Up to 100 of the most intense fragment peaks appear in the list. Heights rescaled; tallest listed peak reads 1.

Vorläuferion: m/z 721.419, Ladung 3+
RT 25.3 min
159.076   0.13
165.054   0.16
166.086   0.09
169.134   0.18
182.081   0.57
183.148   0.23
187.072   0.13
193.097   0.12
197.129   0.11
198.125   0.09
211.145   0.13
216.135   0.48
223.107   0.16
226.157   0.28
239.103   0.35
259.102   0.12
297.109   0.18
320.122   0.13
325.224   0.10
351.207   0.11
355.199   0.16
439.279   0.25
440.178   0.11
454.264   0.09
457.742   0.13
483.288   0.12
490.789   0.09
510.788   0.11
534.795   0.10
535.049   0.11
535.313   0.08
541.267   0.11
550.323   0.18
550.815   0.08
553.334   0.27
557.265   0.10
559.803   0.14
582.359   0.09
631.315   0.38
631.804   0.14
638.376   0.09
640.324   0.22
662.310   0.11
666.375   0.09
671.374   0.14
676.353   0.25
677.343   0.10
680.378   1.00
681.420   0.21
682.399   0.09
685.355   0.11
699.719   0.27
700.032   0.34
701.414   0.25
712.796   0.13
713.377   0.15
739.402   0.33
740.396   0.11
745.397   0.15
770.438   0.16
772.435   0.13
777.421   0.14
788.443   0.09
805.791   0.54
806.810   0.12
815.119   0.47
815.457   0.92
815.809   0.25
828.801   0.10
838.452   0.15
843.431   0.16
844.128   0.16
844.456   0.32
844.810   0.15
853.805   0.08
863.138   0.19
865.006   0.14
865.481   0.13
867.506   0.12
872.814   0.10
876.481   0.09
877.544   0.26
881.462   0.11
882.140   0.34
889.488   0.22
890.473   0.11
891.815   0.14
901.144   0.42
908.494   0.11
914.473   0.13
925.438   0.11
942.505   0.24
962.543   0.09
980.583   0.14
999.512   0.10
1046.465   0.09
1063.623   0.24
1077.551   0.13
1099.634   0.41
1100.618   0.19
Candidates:
#1 GEPKEVVKPVPITSPAVSKVT - 99%
Modified residues: none | Molecular formula: C98H168N24O30 | Matched intensity: 20% | Bond coverage: 11 of 20 | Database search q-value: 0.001 | Protein: PDZ and LIM domain protein 5 (PDLIM5, Q96HC4) | Location: 98-118 | Order taken from the database: G1-E2, P3-E5, P9-V10, P11-I12, P15-A16, S18-T21
Peak labels:
701.414  y7
351.207  y7++
788.443  y8 +S
889.488  y9 +T
1099.634  y11 +PI
550.323  y11++
187.072  b2 +GE
541.267  b5 +PKE
640.324  b6 +V
739.402  b7 +V
867.506  b8 +K
1063.623  b10 +PV
815.457  b16++
865.006  b17++ +V
770.438  y8-H2O
159.076  a2

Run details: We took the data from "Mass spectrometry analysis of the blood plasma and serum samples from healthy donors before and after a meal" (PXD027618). The sample originates from Homo sapiens. Recorded for this sample: material: blood serum; clinical group: healthy; extract: endogenous peptides (below 10 kDa ultrafiltrate, C18 desalted). Protease treatment was omitted before the peptides were measured. The data come from Q Exactive HF.